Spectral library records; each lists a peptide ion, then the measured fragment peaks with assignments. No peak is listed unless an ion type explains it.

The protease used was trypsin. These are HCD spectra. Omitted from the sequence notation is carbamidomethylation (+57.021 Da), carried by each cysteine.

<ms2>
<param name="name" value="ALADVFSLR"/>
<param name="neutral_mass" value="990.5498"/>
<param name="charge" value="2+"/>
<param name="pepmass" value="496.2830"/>
<mz>120.081 157.133 159.076 175.119 185.128 187.071 256.165 271.176 286.139 288.203 300.155 311.189 358.208 371.192 375.235 505.276 522.303 621.371 736.397 789.424 790.416 807.434 920.517</mz>
<intensity>2 65 1 7 38 2 5 1 3 2 3 1 2 5 8 2 29 34 40 2 1 100 2</intensity>
<assignment>"immonium F" "a2" "AD-CO internal" "y1" "b2" "AD internal" "b3" "y2-NH3" "ADV internal" "y2" "LAD internal" "y5²⁺" "y3-NH3" "b4" "y3" "y4-NH3" "y4" "y5" "y6" "y7-H2O" "y7-NH3" "y7" "y8"</assignment>
</ms2>
How sure: 99%

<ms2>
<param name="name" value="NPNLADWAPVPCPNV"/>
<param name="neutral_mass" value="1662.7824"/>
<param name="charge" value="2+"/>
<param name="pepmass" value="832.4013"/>
<mz>159.091 184.108 212.103 215.102 230.096 232.129 258.090 311.171 312.155 325.187 326.146 329.182 372.134 396.224 422.203 439.230 454.212 469.186 489.212 493.240 510.267 511.251 569.239 586.265 607.283 608.268 625.295 697.330 782.386 794.347 811.373 853.423 864.399 865.385 882.409 979.463 1061.507 1078.530</mz>
<intensity>5 3 24 2 9 7 34 4 9 5 2 100 2 4 4 6 2 5 10 5 6 10 4 49 3 2 11 3 5 7 10 3 3 10 23 2 4 8</intensity>
<assignment>"immonium W" "a2" "b2" "y2-NH3" "PC-CO internal" "y2" "PC internal" "y3-H2O" "y3-NH3" "PNL internal" "b3" "y3" "CPN internal" "PNLA internal" "b4-NH3" "b4" "PVPC internal" "PCPN internal" "y4" "b5-NH3" "b5" "PNLAD internal" "y5-NH3" "y5" "b6-H2O" "b6-NH3" "b6" "PNLADW internal" "y7" "b7-NH3" "b7" "y8" "b8-H2O" "b8-NH3" "b8" "b9" "b10-NH3" "b10"</assignment>
</ms2>
How sure: 99%

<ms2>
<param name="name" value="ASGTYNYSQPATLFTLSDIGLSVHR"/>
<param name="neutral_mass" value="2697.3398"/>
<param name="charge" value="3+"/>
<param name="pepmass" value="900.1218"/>
<mz>159.076 169.097 175.119 187.144 198.087 215.138 216.097 250.118 252.134 270.144 278.113 299.134 312.177 317.145 379.161 383.228 411.246 452.213 462.198 480.209 492.266 498.278 530.296 548.809 576.241 577.225 594.251 599.331 611.361 631.343 668.383 739.304 740.291 757.314 779.932 781.467 826.336 854.972 863.977 896.494 919.001 919.499 928.006 954.394 971.522 972.404 983.526 1053.053 1096.609 1110.071 1191.605 1197.657 1223.530 1241.540 1326.712 1336.615 1337.613 1344.724 1354.626 1355.628 1457.808 1558.854 1726.944</mz>
<intensity>8 4 13 6 6 5 6 6 13 12 15 14 12 10 5 6 7 4 9 4 5 19 6 4 5 10 7 4 13 6 70 7 5 10 4 43 5 12 48 38 9 14 5 14 10 20 100 6 46 4 6 63 11 8 5 4 4 59 4 4 18 15 32</intensity>
<assignment>"b2" "PA internal" "y1" "TL-CO internal" "b3-H2O" "TL internal" "b3" "YN-CO internal" "PAT-H2O internal" "PAT internal" "YN internal" "b4-H2O" "y2" "b4" "TYN internal" "PATL internal" "y3" "a5" "b5-H2O" "b5" "y9²⁺" "y4" "PATLF internal" "y10²⁺" "b6-H2O" "b6-NH3" "b6" "y11²⁺" "y5" "PATLFT internal" "y6" "b7-H2O" "b7-NH3" "b7" "y14²⁺" "y7" "b8-H2O" "y16-H2O²⁺" "y16²⁺" "y8" "y17-H2O²⁺" "y17-NH3²⁺" "y17²⁺" "b9-H2O" "y18²⁺" "b9" "y9" "y19²⁺" "y10" "y20²⁺" "y21²⁺" "y11" "b12-H2O" "b12" "y12-H2O" "b13-H2O" "b13-H2O isotope" "y12" "b13" "b13 isotope" "y13" "y14" "y16"</assignment>
</ms2>
How sure: 99%

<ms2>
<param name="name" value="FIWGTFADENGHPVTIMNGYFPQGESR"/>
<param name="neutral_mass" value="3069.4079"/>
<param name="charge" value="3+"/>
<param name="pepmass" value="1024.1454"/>
<mz>159.092 175.119 233.165 244.108 261.160 262.151 298.176 300.171 309.131 327.145 337.167 345.156 412.182 447.239 448.215 504.260 576.273 587.295 605.307 656.296 673.326 820.393 839.904 848.417 907.930 916.939 945.443 983.456 1002.475 1002.978 1040.478 1057.990 1058.487 1066.994 1124.506 1125.006 1151.520 1154.520 1160.026 1225.047 1233.559 1275.574 1276.072 1284.081 1285.562 1303.587 1312.591 1396.624 1397.123 1405.631 1499.688 1598.750 1678.786 1695.810</mz>
<intensity>89 7 97 10 27 18 4 5 4 7 10 16 4 6 11 19 5 5 5 8 100 46 4 5 5 4 6 15 6 9 36 5 8 11 14 23 6 40 27 8 41 5 10 18 48 12 58 10 19 56 31 5 6 96</intensity>
<assignment>"immonium W" "y1" "a2" "WG internal" "b2" "y2" "PVT internal" "IW internal" "NGH internal" "WGT-H2O internal" "y6²⁺" "WGT internal" "PQGE internal" "b3" "y4" "b4" "y5" "b5-H2O" "b5" "y6-NH3" "y6" "y7" "y15-NH3²⁺" "y15²⁺" "y16-H2O²⁺" "y16²⁺" "y17²⁺" "y8" "y18²⁺" "y18²⁺ isotope" "y9" "y19-H2O²⁺" "y19-NH3²⁺" "y19²⁺" "y20²⁺" "y20²⁺ isotope" "y21-NH3²⁺" "y10" "y21²⁺" "y22-NH3²⁺" "y22²⁺" "y23-NH3²⁺" "y23-NH3²⁺ isotope" "y23²⁺" "y11" "b23-NH3²⁺" "y24²⁺" "b25-NH3²⁺" "y25-NH3²⁺" "y25²⁺" "y13" "y14" "y15-NH3" "y15"</assignment>
</ms2>
How sure: 99%

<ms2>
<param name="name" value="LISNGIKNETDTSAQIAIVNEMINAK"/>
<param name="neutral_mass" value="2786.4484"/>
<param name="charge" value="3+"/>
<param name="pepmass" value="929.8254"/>
<mz>157.133 159.076 185.128 199.180 200.103 214.155 218.150 227.175 242.150 244.092 287.135 313.187 314.207 315.166 332.192 343.161 372.187 375.133 388.182 428.250 445.277 456.245 474.201 485.272 488.217 527.282 570.360 576.317 593.308 598.356 634.826 643.832 678.343 687.347 705.358 713.862 722.868 777.891 778.389 786.896 802.376 819.402 834.432 843.438 870.449 878.956 901.447 918.470 969.535 1031.554 1070.581 1085.569 1102.591 1185.609 1215.674 1269.640 1285.650 1326.709 1343.731 1355.676 1373.684 1414.766 1426.711 1427.706 1444.724 1572.780</mz>
<intensity>3 4 4 24 6 5 7 13 5 5 5 6 5 4 26 4 5 5 4 4 16 4 3 7 4 3 4 14 5 7 5 8 13 6 17 16 8 7 8 24 4 49 3 19 4 8 4 69 6 59 8 6 100 12 31 4 17 5 12 4 7 4 3 5 17 11</intensity>
<assignment>"IA-CO internal" "SA internal" "IA internal" "a2" "AQ internal" "QI-CO internal" "y2" "b2" "QI internal" "NE internal" "SAQ internal" "AQI internal" "b3" "y3-NH3" "y3" "VNE internal" "KNE internal" "NEM internal" "TSAQ internal" "b4" "y4" "IVNE internal" "VNEM internal" "b5" "NEMI internal" "b10-NH3²⁺" "a6" "y5" "b11²⁺" "b6" "b12-H2O²⁺" "b12²⁺" "b13-H2O²⁺" "b13²⁺" "y6" "b14-H2O²⁺" "b14²⁺" "b15-H2O²⁺" "b15-NH3²⁺" "b15²⁺" "y7-NH3" "y7" "b16-H2O²⁺" "b16²⁺" "b17-NH3²⁺" "b17²⁺" "y8-NH3" "y8" "b9" "y9" "b10" "y10-NH3" "y10" "b11" "y11" "b12-NH3" "b24²⁺" "y12-NH3" "y12" "b13-H2O" "b13" "y13" "b14-H2O" "b14-NH3" "b14" "b15"</assignment>
</ms2>
How sure: 99%

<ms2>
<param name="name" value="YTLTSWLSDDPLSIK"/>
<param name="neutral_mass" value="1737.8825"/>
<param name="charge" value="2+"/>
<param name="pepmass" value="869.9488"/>
<mz>147.113 159.091 187.144 197.128 211.144 215.139 237.123 247.107 260.197 265.118 274.119 280.166 298.176 316.186 347.229 357.155 360.191 375.166 378.202 385.208 387.203 461.239 479.250 488.250 539.355 548.271 557.365 672.392 734.350 787.418 847.435 874.451 987.534 1173.613 1242.632 1260.645 1361.692 1474.776</mz>
<intensity>11 10 9 6 5 18 25 41 6 30 7 5 13 7 16 6 32 5 5 4 4 12 9 6 5 9 100 17 12 17 7 93 94 63 5 65 55 22</intensity>
<assignment>"y1" "immonium W" "TL-CO internal" "TL-H2O internal" "PL internal" "TL internal" "a2" "b2-H2O" "y2" "b2" "SW internal" "PLS-H2O internal" "PLS internal" "TLT internal" "y3" "TSW-H2O internal" "b3-H2O" "TSW internal" "b3" "y7-H2O²⁺" "SWL internal" "b4-H2O" "b4" "LTSW internal" "y5-H2O" "b5-H2O" "y5" "y6" "b6-H2O" "y7" "b7-H2O" "y8" "y9" "y10" "y11-H2O" "y11" "y12" "y13"</assignment>
</ms2>
How sure: 99%